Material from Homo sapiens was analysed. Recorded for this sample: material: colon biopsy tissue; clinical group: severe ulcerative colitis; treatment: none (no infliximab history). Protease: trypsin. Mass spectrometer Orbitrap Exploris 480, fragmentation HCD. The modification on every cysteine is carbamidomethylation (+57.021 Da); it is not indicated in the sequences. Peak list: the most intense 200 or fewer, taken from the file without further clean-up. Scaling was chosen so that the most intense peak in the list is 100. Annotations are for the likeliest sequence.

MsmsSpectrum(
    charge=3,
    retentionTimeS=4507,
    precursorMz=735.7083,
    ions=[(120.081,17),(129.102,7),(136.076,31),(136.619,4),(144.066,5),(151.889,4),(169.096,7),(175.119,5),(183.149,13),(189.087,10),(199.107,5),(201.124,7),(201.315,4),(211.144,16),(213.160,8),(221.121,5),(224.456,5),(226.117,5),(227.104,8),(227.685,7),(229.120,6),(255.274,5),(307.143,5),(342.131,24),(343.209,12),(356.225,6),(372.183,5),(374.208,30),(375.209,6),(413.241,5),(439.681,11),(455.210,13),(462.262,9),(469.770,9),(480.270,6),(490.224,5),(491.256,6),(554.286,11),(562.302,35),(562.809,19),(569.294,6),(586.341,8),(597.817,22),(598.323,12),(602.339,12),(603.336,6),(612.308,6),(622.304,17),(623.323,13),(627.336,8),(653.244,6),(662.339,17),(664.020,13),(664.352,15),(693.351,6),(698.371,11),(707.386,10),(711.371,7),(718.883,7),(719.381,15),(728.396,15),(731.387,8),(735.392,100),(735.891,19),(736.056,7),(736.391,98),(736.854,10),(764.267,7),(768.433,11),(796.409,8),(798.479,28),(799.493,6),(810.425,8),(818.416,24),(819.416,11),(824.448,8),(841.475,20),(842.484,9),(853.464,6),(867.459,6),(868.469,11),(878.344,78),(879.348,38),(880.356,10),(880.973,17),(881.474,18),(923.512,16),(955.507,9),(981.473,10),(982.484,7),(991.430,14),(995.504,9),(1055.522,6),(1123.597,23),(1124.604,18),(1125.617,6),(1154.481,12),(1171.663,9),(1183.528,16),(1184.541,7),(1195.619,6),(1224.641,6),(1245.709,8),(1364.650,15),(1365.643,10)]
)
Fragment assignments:
mz,ion
307.143,y2 +CK
653.244,y5 +CGE
878.344,y7 +PQ
439.681,y7 2+
991.430,y8 +I
1154.481,y9 +Y
1364.650,y11 +PL
356.225,b3 +LK(+43.01)A
728.396,b7
841.475,b8 +I
469.770,b9 2+ +P
129.102,y1-H2O
764.267,y6-NH3
612.308,b6-NH3
711.371,b7-NH3
824.448,b8-NH3
768.433,b14-NH3 2+
374.208,internal PLY
136.076,Imm-Y
375.209,internal PLY isotope
842.484,b8 isotope
879.348,y7 isotope
880.356,y7 2nd isotope
1365.643,y11 isotope
Candidate peptides:
* LK(+43.01)AGDTVIPLYIPQCGECK - moderate
* (+43.01)-LKAGDTVIPLYIPQCGECK - very low
The fragments leave the site open.